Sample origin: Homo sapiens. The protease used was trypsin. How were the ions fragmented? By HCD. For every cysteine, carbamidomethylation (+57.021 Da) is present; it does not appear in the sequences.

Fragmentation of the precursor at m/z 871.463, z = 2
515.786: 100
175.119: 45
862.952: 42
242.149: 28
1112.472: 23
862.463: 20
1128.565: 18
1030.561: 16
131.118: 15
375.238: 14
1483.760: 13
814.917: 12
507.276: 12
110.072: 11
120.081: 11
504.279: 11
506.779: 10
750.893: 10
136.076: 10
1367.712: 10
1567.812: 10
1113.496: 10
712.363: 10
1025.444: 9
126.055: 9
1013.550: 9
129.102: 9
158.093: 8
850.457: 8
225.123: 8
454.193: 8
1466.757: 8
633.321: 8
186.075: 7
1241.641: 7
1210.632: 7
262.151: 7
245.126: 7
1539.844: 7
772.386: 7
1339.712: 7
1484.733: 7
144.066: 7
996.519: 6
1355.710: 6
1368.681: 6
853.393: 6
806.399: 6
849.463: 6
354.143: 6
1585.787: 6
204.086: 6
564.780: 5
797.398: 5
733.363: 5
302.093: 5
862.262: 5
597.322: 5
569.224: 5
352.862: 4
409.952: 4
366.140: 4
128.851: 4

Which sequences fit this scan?
IQQNLDQLREELSR - secure, 99%

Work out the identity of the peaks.
175.119 -> y1+; 262.151 -> y2+; 375.238 -> y3+; 504.279 -> y4+; 633.321 -> y5+; 1030.561 -> y8+; 515.786 -> y8++; 750.893 -> y12++; 814.917 -> y13++; 242.149 -> b2+; 712.363 -> b6+; 1567.812 -> b13+; 158.093 -> y1-NH3+; 245.126 -> y2-NH3+; 772.386 -> y6-NH3+; 1013.550 -> y8-NH3+; 506.779 -> y8-H2O++; 507.276 -> y8-NH3++; 1128.565 -> y9-NH3+; 564.780 -> y9-NH3++; 1241.641 -> y10-NH3+; 1483.760 -> y12-NH3+; 806.399 -> y13-NH3++; 225.123 -> b2-NH3+; 862.463 -> parent-H2O++; 862.952 -> parent-NH3++